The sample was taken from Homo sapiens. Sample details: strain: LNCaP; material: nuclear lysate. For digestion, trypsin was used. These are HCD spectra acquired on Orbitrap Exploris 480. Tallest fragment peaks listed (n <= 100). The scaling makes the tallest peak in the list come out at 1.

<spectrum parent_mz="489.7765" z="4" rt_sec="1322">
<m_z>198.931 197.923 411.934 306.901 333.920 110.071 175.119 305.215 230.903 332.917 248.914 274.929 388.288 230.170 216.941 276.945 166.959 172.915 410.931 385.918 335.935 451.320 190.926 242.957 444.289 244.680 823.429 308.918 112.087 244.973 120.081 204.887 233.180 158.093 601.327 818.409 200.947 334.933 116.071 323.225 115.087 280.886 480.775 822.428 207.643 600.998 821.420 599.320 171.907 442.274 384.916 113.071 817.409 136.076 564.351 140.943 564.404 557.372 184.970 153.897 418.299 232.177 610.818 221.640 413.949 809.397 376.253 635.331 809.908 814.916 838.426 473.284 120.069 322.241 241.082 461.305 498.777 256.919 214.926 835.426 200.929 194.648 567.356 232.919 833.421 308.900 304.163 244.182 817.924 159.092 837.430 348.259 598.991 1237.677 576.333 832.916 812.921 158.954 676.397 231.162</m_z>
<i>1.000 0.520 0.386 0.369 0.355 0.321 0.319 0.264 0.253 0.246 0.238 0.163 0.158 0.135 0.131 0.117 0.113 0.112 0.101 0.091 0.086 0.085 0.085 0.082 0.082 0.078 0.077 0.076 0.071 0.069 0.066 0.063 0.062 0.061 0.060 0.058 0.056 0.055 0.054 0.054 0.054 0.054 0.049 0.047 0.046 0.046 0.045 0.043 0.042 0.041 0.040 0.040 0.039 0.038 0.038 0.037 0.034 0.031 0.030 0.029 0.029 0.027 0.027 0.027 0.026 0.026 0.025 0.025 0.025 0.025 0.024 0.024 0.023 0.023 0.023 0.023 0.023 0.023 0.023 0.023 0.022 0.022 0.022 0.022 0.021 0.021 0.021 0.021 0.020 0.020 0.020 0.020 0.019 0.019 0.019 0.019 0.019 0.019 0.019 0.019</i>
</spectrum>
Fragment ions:
* 112.087 = imm R-NH3
* 158.093 = y1-NH3
* 175.119 = y1
* 231.162 = b1(2+)
* 304.163 = y2
* 305.215 = cleaved tag
* 480.775 = b5(2+)
* 498.777 = y5(2+)
* 557.372 = b2-NH3
* 610.818 = b7(2+)
Sequences that fit:
1) (tmtpro)-RIQEEMEK(tmtpro)ER [90%]
Molecular formula: C70[13C]14H144N20[15N]4O26S
Matched intensity: 10%
Cleavages seen: 5 of 9
Observed mass: 1955.077 Da
Order taken from the database: I2-E5, M6-E7